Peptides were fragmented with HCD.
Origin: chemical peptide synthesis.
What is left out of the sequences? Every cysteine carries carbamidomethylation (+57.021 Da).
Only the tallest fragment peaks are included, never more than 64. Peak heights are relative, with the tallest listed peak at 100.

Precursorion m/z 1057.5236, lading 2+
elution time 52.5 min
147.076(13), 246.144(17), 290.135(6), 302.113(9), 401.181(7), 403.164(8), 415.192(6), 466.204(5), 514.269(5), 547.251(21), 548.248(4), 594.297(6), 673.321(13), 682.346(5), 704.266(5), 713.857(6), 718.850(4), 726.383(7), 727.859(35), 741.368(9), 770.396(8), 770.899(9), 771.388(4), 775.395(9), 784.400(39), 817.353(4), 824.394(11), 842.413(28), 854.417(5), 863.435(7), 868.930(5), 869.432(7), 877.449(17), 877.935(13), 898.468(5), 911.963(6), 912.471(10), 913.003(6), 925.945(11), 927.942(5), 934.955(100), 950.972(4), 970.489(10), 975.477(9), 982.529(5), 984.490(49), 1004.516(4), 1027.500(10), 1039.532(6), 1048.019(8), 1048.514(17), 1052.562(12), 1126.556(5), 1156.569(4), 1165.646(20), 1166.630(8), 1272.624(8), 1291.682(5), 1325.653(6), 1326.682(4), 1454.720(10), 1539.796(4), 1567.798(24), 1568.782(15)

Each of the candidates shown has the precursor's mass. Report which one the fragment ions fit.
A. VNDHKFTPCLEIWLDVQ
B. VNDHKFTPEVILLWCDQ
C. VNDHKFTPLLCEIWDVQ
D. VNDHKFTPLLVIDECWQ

C. Matches (b and y ions) = 13 for A, 8 for B, 19 for C and 10 for D.

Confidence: secure, 99%
Interpreted peaks: 934.955 -> b15(2+) | 984.490 -> b16(2+) | 784.400 -> b13(2+) | 727.859 -> b12(2+) | 842.413 -> b7 | 1567.798 -> b13 | 547.251 -> y4 | 1165.646 -> b10 | 877.449 -> b14(2+) | 246.144 -> y2 | 1048.514 -> precursor-H2O(2+) | 147.076 -> y1 | 1052.562 -> b9 | 824.394 -> b7-H2O | 925.945 -> b15-H2O(2+) | 1454.720 -> b12 | 741.368 -> b6 | 302.113 -> int WD | 975.477 -> b16-H2O(2+) | 775.395 -> b13-H2O(2+) | 403.164 -> int LCE | 1272.624 -> y10 | 869.432 -> b14-NH3(2+) iso1 | 726.383 -> int PLLCEI | 401.181 -> int WDV | 1325.653 -> b11 | 594.297 -> b5 | 868.930 -> b14-NH3(2+) | 514.269 -> int IWDV | 466.204 -> b4 | 950.972 -> y15(2+) | 718.850 -> b12-H2O(2+) | 1539.796 -> a13